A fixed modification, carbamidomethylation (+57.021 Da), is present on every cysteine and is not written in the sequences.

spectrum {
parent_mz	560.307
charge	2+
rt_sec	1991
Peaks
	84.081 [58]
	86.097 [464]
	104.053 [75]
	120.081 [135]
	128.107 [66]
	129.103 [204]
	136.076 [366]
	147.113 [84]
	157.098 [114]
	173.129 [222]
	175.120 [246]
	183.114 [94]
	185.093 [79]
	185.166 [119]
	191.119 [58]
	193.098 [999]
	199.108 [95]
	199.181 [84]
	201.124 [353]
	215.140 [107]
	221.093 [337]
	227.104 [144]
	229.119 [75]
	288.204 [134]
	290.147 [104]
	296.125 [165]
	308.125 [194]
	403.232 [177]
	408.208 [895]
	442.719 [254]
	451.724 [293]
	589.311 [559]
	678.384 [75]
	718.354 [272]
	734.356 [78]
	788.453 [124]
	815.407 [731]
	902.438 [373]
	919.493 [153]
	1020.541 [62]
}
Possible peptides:
#1 VTMTQAILDK (0.90)
Mods: none; Calculated monoisotopic mass: 1118.6005 Da; Share of listed intensity explained: 21%; Bond coverage: 4 of 9; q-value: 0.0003; Residues the ladder does not order: T4-D9
Peak assignments:
  86.097 imm L/I
  201.124 b2
  173.129 a2
  129.103 y1-H2O
  919.493 y8
  788.453 y7
  183.114 b2-H2O
  147.113 y1
  104.053 imm M
  1020.541 y9
  84.081 imm K-NH3

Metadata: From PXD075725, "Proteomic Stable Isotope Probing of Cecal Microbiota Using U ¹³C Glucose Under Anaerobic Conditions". Experimental condition: organism: mouse cecal microbiota; treatment: 100% U-13C glucose labelling; medium: deoxygenated M9 medium with 0.3 g/L sodium thioglycolate; setting: anaerobic incubation. Proteins were cut into peptides with trypsin. Precursors were fragmented using HCD; instrument: Orbitrap Fusion Lumos.